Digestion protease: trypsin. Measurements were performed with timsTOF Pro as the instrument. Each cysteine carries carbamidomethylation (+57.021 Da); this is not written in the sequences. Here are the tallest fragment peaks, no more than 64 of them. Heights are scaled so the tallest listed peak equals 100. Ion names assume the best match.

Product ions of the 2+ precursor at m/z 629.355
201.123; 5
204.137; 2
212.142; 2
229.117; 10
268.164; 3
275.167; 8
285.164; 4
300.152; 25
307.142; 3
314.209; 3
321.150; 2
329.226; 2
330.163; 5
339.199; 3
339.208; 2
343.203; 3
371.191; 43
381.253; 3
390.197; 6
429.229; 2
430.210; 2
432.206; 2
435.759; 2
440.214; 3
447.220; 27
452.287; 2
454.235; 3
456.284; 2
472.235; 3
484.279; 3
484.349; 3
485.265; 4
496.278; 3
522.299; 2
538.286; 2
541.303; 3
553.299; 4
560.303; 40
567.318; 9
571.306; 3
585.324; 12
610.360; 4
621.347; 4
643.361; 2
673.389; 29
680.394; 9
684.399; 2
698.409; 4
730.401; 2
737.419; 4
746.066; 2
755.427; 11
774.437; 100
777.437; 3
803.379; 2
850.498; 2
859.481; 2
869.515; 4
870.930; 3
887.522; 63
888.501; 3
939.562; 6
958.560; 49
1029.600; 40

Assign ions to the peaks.
  204.137 y2 +GK
  275.167 y3 +A
  390.197 y4 +D
  447.220 y5 +G
  560.303 y6 +L
  673.389 y7 +L
  774.437 y8 +T
  887.522 y9 +I
  958.560 y10 +A
  1029.600 y11 +A
  229.117 b2 +DL
  300.152 b3 +A
  371.191 b4 +A
  484.279 b5 +I
  585.324 b6 +T
  698.409 b7 +L
  869.515 y9-H2O
  567.318 b6-H2O
  680.394 b7-H2O
  850.498 b9-H2O
  201.123 a2
  456.284 a5

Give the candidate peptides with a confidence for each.
DLAAITLLGDAGK (confidence 0.99)